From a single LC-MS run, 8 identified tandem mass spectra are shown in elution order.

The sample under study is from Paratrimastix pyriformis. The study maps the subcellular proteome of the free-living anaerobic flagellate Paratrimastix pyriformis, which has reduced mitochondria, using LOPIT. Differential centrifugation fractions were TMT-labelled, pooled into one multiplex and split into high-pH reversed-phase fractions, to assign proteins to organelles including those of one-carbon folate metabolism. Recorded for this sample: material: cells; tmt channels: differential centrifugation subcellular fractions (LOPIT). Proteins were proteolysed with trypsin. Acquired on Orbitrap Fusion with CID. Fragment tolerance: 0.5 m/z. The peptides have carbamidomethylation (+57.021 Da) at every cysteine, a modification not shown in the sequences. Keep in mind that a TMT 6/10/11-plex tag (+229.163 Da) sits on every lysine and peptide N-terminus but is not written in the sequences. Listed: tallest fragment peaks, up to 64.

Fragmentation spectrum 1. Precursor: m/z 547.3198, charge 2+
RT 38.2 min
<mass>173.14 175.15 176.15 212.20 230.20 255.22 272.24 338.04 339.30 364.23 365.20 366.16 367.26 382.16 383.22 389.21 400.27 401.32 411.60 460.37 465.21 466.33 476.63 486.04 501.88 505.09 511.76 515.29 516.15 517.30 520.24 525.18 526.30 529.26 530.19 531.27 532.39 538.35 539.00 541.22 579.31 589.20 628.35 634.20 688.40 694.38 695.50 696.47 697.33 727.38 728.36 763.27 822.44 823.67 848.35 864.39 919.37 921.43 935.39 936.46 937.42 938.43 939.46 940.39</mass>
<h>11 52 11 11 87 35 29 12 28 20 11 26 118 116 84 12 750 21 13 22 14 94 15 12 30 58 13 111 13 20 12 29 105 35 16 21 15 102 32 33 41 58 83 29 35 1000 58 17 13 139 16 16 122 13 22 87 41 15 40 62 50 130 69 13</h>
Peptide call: HVLDQPR
Confidence: 99%
Modified residues: only the fixed ones | Monoisotopic mass: 1092.6243 Da | Mass error: +0.7 ppm | Cleavages seen: 6 of 6 | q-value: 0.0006 | Observed mass: 1092.625 Da
Interpreted peaks: 175.15 -> y1, 272.24 -> y2, 400.27 -> y3, 515.29 -> y4, 628.35 -> y5, 727.38 -> y6, 367.26 -> b1, 466.33 -> b2, 579.31 -> b3, 694.38 -> b4, 822.44 -> b5, 255.22 -> y2-NH3, 382.16 -> y3-H2O, 339.30 -> a1, 538.35 -> p-H2O²⁺, 401.32 -> y3 13C, 516.15 -> y4 13C, 695.50 -> b4 13C, 728.36 -> y6 13C

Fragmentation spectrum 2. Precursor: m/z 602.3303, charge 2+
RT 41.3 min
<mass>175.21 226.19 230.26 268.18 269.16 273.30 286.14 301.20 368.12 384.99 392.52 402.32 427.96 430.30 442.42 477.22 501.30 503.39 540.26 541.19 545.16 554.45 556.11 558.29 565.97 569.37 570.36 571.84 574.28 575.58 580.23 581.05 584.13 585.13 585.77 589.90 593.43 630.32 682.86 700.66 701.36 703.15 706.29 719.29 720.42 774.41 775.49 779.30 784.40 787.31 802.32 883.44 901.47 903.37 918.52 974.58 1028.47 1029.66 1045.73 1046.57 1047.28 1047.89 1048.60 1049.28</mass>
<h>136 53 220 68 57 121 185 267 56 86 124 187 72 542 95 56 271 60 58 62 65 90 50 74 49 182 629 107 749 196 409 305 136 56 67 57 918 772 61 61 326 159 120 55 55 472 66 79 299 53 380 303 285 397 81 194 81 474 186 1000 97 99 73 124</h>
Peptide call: AEAEATVQR
Confidence: 99%
Modified residues: only the fixed ones | Monoisotopic mass: 1202.6458 Da | Mass error: +0.2 ppm | Cleavages seen: 8 of 8 | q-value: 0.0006 | Observed mass: 1202.646 Da
Interpreted peaks: 175.21 -> y1, 503.39 -> y4, 574.28 -> y5, 774.41 -> y7, 903.37 -> y8, 301.20 -> b1, 430.30 -> b2, 501.30 -> b3, 630.32 -> b4, 701.36 -> b5, 802.32 -> b6, 901.47 -> b7, 1029.66 -> b8, 286.14 -> y2-NH3, 784.40 -> b6-H2O, 883.44 -> b7-H2O, 273.30 -> a1, 402.32 -> y3 or a2, 593.43 -> p-H2O²⁺, 775.49 -> y7 13C

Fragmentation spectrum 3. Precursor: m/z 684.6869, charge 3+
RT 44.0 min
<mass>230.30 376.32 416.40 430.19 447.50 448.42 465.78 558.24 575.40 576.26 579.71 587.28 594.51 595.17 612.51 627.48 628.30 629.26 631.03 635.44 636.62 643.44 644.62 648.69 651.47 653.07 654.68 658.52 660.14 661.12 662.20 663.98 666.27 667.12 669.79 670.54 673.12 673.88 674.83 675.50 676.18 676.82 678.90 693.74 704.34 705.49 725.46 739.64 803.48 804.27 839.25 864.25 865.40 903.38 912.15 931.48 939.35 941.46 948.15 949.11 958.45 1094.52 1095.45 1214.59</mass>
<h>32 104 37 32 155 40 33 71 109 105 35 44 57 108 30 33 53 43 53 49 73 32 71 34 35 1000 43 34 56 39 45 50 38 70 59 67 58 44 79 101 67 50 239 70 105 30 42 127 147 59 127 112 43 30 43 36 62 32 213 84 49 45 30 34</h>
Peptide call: ERENTVTECEQAK
Confidence: 99%
Modified residues: only the fixed ones | Monoisotopic mass: 2051.0359 Da | Mass error: +1.4 ppm | Cleavages seen: 6 of 12 | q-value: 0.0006 | Observed mass: 2051.039 Da
Interpreted peaks: 376.32 -> y1, 447.50 -> y2, 575.40 -> y3, 704.34 -> y4, 864.25 -> y5, 1094.52 -> y7, 958.45 -> b6, 595.17 -> b8²⁺, 674.83 -> b9²⁺, 739.64 -> b10²⁺, 803.48 -> b11²⁺, 839.25 -> b12²⁺, 678.90 -> p-H2O³⁺, 448.42 -> y2 13C, 705.49 -> y4 13C, 865.40 -> y5 13C, 1095.45 -> y7 13C

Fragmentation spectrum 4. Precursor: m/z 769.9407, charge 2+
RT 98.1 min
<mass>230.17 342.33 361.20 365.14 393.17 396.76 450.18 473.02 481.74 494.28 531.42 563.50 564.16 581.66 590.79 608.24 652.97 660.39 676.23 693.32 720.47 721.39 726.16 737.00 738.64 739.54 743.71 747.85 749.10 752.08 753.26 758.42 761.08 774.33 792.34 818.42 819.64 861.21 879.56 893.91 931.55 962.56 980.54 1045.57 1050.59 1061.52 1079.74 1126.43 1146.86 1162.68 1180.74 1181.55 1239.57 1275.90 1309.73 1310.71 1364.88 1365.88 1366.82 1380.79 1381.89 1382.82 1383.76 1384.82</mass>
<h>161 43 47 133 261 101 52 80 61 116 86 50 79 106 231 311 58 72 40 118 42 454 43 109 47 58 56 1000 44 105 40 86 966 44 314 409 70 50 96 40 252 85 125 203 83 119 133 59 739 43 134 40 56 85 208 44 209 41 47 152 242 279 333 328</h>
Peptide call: YTNLASTVTLAR
Confidence: 99%
Modified residues: only the fixed ones | Monoisotopic mass: 1537.8667 Da | Mass error: +0.1 ppm | Cleavages seen: 10 of 11 | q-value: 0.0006 | Observed mass: 1537.867 Da
Interpreted peaks: 660.39 -> y6, 818.42 -> y8, 931.55 -> y9, 1045.57 -> y10, 1146.86 -> y11, 393.17 -> b1, 494.28 -> b2, 608.24 -> b3, 721.39 -> b4, 792.34 -> b5, 879.56 -> b6, 980.54 -> b7, 1079.74 -> b8, 1180.74 -> b9, 1364.88 -> b11, 342.33 -> y3-NH3, 774.33 -> b5-H2O, 962.56 -> b7-H2O, 1061.52 -> b8-H2O, 1162.68 -> b9-H2O, 1275.90 -> b10-H2O, 365.14 -> a1, 693.32 -> a4, 761.08 -> p-H2O²⁺, 1181.55 -> b9 13C, 1365.88 -> b11 13C

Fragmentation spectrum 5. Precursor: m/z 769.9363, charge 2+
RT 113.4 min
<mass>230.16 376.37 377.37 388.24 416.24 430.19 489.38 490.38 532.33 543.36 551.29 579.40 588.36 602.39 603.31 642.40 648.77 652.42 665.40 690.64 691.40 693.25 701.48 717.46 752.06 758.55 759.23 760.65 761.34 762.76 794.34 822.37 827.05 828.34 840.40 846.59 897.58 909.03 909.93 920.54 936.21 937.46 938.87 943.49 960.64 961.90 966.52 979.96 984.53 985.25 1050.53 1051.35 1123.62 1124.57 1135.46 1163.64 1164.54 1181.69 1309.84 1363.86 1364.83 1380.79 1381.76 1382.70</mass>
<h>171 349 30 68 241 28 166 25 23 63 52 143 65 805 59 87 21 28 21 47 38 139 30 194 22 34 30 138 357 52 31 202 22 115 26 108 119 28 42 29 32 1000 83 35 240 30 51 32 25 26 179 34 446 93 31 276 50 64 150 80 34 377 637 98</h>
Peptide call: WYNEDLLK
Confidence: 99%
Modified residues: only the fixed ones | Monoisotopic mass: 1537.8546 Da | Mass error: +2.2 ppm | Cleavages seen: 7 of 7 | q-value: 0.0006 | Observed mass: 1537.858 Da
Interpreted peaks: 376.37 -> y1, 489.38 -> y2, 602.39 -> y3, 717.46 -> y4, 846.59 -> y5, 960.64 -> y6, 1123.62 -> y7, 416.24 -> b1, 579.40 -> b2, 693.25 -> b3, 822.37 -> b4, 937.46 -> b5, 1050.53 -> b6, 1163.64 -> b7, 943.49 -> y6-NH3, 920.54 -> b5-NH3, 388.24 -> a1, 551.29 -> a2, 665.40 -> a3, 761.34 -> p-H2O²⁺, 377.37 -> y1 13C, 490.38 -> y2 13C, 603.31 -> y3 13C, 1051.35 -> b6 13C, 1124.57 -> y7 13C, 1164.54 -> b7 13C

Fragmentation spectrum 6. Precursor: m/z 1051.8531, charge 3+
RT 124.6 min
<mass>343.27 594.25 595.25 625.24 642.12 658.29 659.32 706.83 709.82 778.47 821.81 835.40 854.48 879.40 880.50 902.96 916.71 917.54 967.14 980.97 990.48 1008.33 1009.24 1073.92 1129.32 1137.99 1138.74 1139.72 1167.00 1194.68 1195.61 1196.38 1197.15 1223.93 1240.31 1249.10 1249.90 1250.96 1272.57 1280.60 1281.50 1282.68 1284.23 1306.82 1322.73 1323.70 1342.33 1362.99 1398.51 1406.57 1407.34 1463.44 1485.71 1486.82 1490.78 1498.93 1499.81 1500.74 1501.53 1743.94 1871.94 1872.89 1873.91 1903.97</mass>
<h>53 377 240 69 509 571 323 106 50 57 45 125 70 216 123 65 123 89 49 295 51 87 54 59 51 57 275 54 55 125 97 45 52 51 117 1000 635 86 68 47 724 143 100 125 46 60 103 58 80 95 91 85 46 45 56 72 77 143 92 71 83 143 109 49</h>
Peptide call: LSLDGRPQADEGSLYQWEGIDYAGAGR
Confidence: 99%
Modified residues: only the fixed ones | Monoisotopic mass: 3152.5366 Da | Mass error: +0.3 ppm | Cleavages seen: 12 of 26 | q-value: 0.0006 | Observed mass: 3152.537 Da
Interpreted peaks: 594.25 -> y6, 879.40 -> y9, 1008.33 -> y10, 1194.68 -> y11, 1322.73 -> y12, 1485.71 -> y13, 1871.94 -> y17, 1406.57 -> y26²⁺, 343.27 -> b1, 658.29 -> b4, 642.12 -> b10²⁺, 706.83 -> b11²⁺, 778.47 -> b13²⁺, 835.40 -> b14²⁺, 916.71 -> b15²⁺, 980.97 -> b16²⁺, 1137.99 -> b18²⁺, 1167.00 -> b19²⁺, 1280.60 -> b21²⁺, 990.48 -> y10-H2O, 854.48 -> b6-NH3, 659.32 -> b4 13C, 880.50 -> y9 13C, 1009.24 -> y10 13C, 1195.61 -> y11 13C, 1486.82 -> y13 13C

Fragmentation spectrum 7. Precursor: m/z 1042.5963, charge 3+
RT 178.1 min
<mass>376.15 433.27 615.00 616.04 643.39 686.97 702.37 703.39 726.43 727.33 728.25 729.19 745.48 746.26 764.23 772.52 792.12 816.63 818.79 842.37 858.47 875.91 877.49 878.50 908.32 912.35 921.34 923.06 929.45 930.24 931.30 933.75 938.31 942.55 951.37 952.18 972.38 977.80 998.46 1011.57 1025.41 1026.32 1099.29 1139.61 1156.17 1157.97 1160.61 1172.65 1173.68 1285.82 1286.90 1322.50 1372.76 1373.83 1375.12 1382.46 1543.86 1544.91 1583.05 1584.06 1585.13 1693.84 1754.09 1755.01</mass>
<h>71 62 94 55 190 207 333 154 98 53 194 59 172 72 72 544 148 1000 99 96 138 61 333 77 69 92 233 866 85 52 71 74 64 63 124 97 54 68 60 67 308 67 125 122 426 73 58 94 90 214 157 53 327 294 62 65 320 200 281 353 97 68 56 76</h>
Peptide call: AIVTMIGEQLSPIPFQEIINPATGK
Confidence: 90%
Modified residues: only the fixed ones | Monoisotopic mass: 3124.7612 Da | Mass error: +1.9 ppm | Cleavages seen: 11 of 24 | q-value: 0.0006 | Observed mass: 3124.767 Da
Interpreted peaks: 376.15 -> y1, 433.27 -> y2, 702.37 -> y5, 816.63 -> y6, 929.45 -> y7, 1543.86 -> y12, 772.52 -> y12²⁺, 1754.09 -> y14, 877.49 -> y14²⁺, 921.34 -> y15²⁺, 977.80 -> y16²⁺, 745.48 -> b5, 858.47 -> b6, 1172.65 -> b9, 1285.82 -> b10, 643.39 -> b10²⁺, 1372.76 -> b11, 686.97 -> b11²⁺, 1583.05 -> b13, 792.12 -> b13²⁺, 1099.29 -> b18²⁺, 726.43 -> b12-H2O²⁺, 703.39 -> y5 13C, 1286.90 -> b10 13C, 1373.83 -> b11 13C, 1544.91 -> y12 13C, 1755.01 -> y14 13C

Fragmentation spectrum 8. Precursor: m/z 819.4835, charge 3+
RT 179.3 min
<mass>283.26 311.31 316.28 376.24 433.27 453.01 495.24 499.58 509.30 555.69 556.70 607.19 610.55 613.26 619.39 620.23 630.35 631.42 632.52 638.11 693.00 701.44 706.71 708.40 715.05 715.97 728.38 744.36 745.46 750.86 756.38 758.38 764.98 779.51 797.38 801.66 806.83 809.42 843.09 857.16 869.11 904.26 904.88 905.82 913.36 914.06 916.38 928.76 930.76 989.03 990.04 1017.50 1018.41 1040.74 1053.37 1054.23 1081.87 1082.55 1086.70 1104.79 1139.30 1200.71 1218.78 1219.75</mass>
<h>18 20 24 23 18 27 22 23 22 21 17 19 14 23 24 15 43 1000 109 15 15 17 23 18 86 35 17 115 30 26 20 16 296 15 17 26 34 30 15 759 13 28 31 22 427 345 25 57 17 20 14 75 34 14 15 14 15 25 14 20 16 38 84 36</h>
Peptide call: FLEWVLSNPGGVIALPTGK
Confidence: 99%
Modified residues: only the fixed ones | Monoisotopic mass: 2455.4245 Da | Mass error: +1.7 ppm | Cleavages seen: 9 of 18 | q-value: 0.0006 | Observed mass: 2455.429 Da
Interpreted peaks: 376.24 -> y1, 631.42 -> y4, 316.28 -> y4²⁺, 744.36 -> y5, 928.76 -> y7, 619.39 -> b3, 1017.50 -> b6, 1104.79 -> b7, 1218.78 -> b8, 715.05 -> b11²⁺, 764.98 -> b12²⁺, 857.16 -> b14²⁺, 913.36 -> b15²⁺, 1200.71 -> b8-H2O, 632.52 -> y4 13C, 745.46 -> y5 13C, 1018.41 -> b6 13C, 1219.75 -> b8 13C